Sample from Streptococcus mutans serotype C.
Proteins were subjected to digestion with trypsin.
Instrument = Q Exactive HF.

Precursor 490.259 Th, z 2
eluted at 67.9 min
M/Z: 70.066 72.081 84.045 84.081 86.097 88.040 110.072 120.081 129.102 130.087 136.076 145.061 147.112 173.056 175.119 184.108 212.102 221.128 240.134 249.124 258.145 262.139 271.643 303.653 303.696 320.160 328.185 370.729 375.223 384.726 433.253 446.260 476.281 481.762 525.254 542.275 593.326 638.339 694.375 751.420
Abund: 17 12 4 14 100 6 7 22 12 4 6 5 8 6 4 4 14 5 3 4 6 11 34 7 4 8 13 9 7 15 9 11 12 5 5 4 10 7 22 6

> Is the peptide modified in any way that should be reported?
No, none to report.

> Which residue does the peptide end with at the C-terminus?
Lysine, symbol K.

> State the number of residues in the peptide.
The peptide has 9 residues.

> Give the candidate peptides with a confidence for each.
DGLTFALDK [99%]

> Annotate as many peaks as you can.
{"147.112": "y1", "262.139": "y2", "375.223": "y3", "446.260": "y4", "593.326": "y5", "694.375": "y6", "173.056": "b2", "129.102": "y1-18", "130.087": "y1-17", "88.040": "a1", "145.061": "a2", "258.145": "a3", "221.128": "internal TF-28", "249.124": "internal TF", "320.160": "internal TFA", "84.081": "K-17 immonium", "86.097": "L/I immonium", "120.081": "F immonium"}